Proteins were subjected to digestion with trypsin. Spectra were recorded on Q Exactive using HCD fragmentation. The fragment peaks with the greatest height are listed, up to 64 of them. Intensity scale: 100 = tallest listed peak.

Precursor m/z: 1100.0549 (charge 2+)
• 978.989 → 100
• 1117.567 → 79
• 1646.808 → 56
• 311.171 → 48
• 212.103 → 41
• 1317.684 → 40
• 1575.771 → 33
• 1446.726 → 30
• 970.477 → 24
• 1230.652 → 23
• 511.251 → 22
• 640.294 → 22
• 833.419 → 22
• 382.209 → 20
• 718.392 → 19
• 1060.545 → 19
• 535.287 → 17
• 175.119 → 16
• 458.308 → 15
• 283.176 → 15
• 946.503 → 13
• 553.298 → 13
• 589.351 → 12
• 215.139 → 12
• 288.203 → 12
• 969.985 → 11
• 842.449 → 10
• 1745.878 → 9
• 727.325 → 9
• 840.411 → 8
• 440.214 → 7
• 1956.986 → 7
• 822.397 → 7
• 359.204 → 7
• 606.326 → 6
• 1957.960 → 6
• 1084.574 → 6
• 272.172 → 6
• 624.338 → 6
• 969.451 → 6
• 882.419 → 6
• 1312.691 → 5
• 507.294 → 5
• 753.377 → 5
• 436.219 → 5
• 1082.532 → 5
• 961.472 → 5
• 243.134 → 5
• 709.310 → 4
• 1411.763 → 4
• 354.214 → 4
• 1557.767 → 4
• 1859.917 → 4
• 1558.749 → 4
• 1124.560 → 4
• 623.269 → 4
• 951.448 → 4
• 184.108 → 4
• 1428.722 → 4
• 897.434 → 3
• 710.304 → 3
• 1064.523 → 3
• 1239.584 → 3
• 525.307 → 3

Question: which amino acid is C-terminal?
R, that is, arginine.

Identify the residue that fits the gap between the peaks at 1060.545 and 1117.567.
Here the gap is 57.022, a match for glycine (G) with its residue mass of 57.021.

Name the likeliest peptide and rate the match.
{"EIPNVAEESLGNLDEMGIIR": "very strong"}

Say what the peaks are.
175.119 is y_1, 184.108 is internal PN-CO, 212.103 is internal PN, 215.139 is a_2, 243.134 is b_2, 288.203 is y_2, 311.171 is internal PNV, 382.209 is internal PNVA, 436.219 is b_4-H2O, 458.308 is y_4, 511.251 is internal PNVAE, 525.307 is a_5, 535.287 is b_5-H2O, 553.298 is b_5, 589.351 is y_5, 606.326 is b_6-H2O, 624.338 is b_6, 640.294 is internal PNVAEE, 718.392 is y_6, 753.377 is b_7, 833.419 is y_7, 882.419 is b_8, 946.503 is y_8, 951.448 is b_9-H2O, 969.451 is b_9, 969.985 is y_18-H2O++, 970.477 is y_18-NH3++, 978.989 is y_18++, 1060.545 is y_9, 1064.523 is b_10-H2O, 1082.532 is b_10, 1117.567 is y_10, 1230.652 is y_11, 1317.684 is y_12, 1428.722 is y_13-H2O, 1446.726 is y_13, 1557.767 is y_14-H2O, 1558.749 is y_14-NH3, 1575.771 is y_14, 1646.808 is y_15, 1745.878 is y_16, 1859.917 is y_17, 1956.986 is y_18